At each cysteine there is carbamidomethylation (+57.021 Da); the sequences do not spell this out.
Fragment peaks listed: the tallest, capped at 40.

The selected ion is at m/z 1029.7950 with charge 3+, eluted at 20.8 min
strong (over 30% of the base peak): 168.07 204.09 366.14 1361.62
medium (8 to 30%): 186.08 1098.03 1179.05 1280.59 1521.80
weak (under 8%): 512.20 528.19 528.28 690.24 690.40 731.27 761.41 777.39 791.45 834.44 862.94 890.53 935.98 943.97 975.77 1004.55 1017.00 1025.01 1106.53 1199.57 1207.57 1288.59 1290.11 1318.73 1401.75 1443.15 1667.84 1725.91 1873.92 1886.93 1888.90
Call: KWN(HexNAc4Hex5Fuc1)VTSLETLK (90%)
Modifications: an N-glycan of composition HexNAc4Hex5Fuc1 on N3
Elemental formula: C128H211N19O67
Monoisotopic mass: 3086.3688 Da
Mass error: -1.8 ppm
Matched intensity: 70%
Order taken from the database: K1-W2, S6-K11
Matched peaks: 366.14 oxonium HexHexNAc | 204.09 oxonium HexNAc | 168.07 oxonium HexNAc-2H2O | 186.08 oxonium HexNAc-H2O | 1521.80 Y1 | 1667.84 Y1+Fuc | 1025.01 Y4²⁺ | 528.19 oxonium Hex2HexNAc | 862.94 Y2²⁺ | 1318.73 Y0 | 761.41 Y1²⁺ | 943.97 Y3²⁺ | 935.98 Y2+Fuc²⁺ | 791.45 y7 | 834.44 Y1+Fuc²⁺ | 890.53 y8 | 1886.93 Y3 | 512.20 oxonium HexHexNAcFuc | 1004.55 y9 | 690.40 y6 | 528.28 b4

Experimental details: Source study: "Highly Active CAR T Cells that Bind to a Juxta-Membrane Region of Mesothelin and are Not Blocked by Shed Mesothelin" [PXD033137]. The sample derives from Homo sapiens. The study maps the protease cleavage sites that release shed mesothelin (MSLN) from cells, to support an antibody and CAR T cells that bind the juxta-membrane region. Shed MSLN was immunoaffinity-purified from patient ascites, fractionated and trypsin-digested to identify its C-terminal ends by LC-MS. The sample: extract: anti-MSLN affinity-purified shed MSLN, trypsin digest; fraction: fraction 3. Proteins were digested with trypsin. These spectra were measured on Orbitrap Fusion.